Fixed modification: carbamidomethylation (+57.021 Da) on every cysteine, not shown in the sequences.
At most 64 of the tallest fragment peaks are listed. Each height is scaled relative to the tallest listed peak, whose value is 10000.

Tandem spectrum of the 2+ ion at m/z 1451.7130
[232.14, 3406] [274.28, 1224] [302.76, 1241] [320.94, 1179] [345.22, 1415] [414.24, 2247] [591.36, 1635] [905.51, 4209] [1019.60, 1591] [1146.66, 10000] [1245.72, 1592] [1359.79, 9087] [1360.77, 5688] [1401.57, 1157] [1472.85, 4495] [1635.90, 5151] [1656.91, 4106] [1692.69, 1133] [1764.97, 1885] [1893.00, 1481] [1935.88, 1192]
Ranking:
  NSGSFTSEEAQEYINVGAINSLFVLGR (90%)
Elemental formula: C127H196N34O44
Precursor mass error: -1.0 ppm
Share of listed intensity explained: 68%
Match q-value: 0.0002
Identified fragments: 232.14 -> y2 | 345.22 -> y3 | 591.36 -> y5 | 905.51 -> y8 | 1146.66 -> y11 | 1245.72 -> y12 | 1359.79 -> y13 | 1472.85 -> y14 | 1635.90 -> y15 | 1764.97 -> y16 | 1893.00 -> y17

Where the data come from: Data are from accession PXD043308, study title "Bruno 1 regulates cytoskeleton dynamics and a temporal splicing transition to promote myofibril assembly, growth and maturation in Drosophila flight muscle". Species sampled: Drosophila melanogaster. Conditions of this sample: material: flight muscle. The sample was digested using trypsin. Measured on Q Exactive HF (HCD).